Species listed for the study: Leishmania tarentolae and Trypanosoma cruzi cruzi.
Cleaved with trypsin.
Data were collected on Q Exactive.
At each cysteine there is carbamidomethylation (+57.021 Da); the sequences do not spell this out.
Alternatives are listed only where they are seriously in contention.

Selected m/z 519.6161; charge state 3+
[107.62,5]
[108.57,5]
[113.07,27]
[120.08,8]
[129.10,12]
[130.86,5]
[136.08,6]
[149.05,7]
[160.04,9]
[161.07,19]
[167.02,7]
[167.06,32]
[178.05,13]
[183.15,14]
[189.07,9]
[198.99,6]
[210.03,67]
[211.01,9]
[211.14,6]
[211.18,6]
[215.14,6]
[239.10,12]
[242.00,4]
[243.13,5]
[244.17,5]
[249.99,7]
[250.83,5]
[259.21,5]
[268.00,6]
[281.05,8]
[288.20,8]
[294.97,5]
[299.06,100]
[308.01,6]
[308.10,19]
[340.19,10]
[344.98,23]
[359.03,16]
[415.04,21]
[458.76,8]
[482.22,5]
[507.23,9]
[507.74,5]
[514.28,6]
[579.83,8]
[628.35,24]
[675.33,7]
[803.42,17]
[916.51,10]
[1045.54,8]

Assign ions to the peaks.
{"y2+": 288.20, "y5+": 675.33, "y6+": 803.42, "y7+": 916.51, "y7++": 458.76, "y8+": 1045.54, "y9++": 579.83, "y10++": 628.35, "b2+": 189.07, "y8-H2O++": 514.28, "a2+": 161.07}

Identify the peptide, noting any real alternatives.
GMLPLEIKEEELR, 99%

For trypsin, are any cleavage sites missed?
1, located after K8.

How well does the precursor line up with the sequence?
Error -1.0 ppm vs. calculated m/z 519.6166.

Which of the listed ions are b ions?
b2.

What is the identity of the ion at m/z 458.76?
The annotation at m/z 458.76 is y7++, which stands for the last 7 residues (IKEEELR), charge 2+.